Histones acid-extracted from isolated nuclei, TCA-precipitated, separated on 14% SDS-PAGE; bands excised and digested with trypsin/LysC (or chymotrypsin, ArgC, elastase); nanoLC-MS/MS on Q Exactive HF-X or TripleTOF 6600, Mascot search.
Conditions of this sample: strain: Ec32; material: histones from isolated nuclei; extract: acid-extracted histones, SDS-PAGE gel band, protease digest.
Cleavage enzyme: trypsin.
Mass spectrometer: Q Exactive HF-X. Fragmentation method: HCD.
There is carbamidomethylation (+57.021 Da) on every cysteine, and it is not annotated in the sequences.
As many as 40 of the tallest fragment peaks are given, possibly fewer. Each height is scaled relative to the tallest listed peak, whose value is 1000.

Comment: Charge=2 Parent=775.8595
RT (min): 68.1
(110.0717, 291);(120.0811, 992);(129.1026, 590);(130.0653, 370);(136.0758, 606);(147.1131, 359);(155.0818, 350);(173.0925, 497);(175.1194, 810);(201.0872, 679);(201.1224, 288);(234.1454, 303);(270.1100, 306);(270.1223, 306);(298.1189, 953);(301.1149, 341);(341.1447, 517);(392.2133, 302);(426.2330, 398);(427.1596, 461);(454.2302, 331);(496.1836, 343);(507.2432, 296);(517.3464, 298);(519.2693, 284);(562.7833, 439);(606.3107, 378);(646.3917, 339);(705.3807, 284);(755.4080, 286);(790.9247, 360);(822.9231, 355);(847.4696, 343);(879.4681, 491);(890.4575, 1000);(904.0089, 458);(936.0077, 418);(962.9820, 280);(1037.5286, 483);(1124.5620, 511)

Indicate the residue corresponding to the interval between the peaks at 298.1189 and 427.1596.
Difference 129.0407, in line with glutamate (E) (residue mass 129.0426).

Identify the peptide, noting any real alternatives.
[Gln->pyro-Glu]-QWESFDEETKLR
Estimated confidence: almost certain

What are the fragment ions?
120.0811 -> imm F, 175.1194 -> y1, 270.1223 -> a2, 298.1189 -> b2, 427.1596 -> b3, 496.1836 -> b4-H2O, 517.3464 -> y4, 519.2693 -> y8^2+, 562.7833 -> y9^2+, 646.3917 -> y5, 890.4575 -> y7, 1037.5286 -> y8, 1124.5620 -> y9
Likely also present: EALMTTVHAMTATQMVVDGTSK (3+, m/z 774.71): 147.1131 -> y1, 201.0872 -> b2, 234.1454 -> y2, 392.2133 -> y4, 507.2432 -> y5, 606.3107 -> y6, 705.3807 -> y7